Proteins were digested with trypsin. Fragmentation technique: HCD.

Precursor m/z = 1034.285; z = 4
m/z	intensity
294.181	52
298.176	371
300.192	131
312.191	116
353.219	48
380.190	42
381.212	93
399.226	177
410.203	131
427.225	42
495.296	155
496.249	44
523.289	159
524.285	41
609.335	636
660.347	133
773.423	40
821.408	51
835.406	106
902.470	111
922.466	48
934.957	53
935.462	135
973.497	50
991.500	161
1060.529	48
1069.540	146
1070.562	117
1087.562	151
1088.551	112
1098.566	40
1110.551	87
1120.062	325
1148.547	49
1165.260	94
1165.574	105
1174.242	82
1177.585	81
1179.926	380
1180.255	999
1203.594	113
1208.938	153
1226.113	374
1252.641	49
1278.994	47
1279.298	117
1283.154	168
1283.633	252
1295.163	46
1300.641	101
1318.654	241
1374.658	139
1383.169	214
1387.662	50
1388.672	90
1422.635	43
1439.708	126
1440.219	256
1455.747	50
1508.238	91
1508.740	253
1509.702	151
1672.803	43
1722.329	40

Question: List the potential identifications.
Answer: VVTPLSPPTNLHLEANPDTGVLTVSWERSTTPDITGYR (high, 99%)

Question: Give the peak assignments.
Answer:
| m/z | ion |
|---|---|
| 1180.255 | y32^3 iso1 |
| 609.335 | y5 |
| 1179.926 | y32^3 |
| 1226.113 | y22^2 |
| 298.176 | int. VTP |
| 1120.062 | y20^2 |
| 1440.219 | y26^2 iso1 |
| 1508.740 | y27^2 iso1 |
| 1318.654 | y24^2 |
| 1383.169 | y25^2 |
| 399.226 | int. TPLS |
| 1283.154 | y23^2 |
| 991.500 | y17^2 |
| 523.289 | int. PPTNL |
| 1208.938 | y33^3 |
| 1069.540 | y19^2 |
| 1374.658 | y25-17^2 |
| 660.347 | int. PPTNLH |
| 410.203 | int. PPTN |
| 300.192 | b3 |
| 1439.708 | y26^2 |
| 312.191 | int. TPL |
| 1508.238 | y27^2 |
| 1110.551 | y10 |
| 1177.585 | y21^2 |
| 934.957 | y16^2 |
| 294.181 | int. TPL-18 |
| 821.408 | y7 |
| 922.466 | y8 |
| 1060.529 | y19-18^2 |
| 1278.994 | y35^3 |
| 496.249 | y4 |
| 380.190 | int. HLE |

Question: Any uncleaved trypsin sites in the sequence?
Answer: n = 1; after R28.

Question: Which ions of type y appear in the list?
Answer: y4, y5, y7, y8, y10, y16, y17, y19, y20, y21, y22, y23, y24, y25, y26, y27, y32, y33 and y35.

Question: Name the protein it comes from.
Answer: Fibronectin (FN1, P02751), residues 1170 to 1207.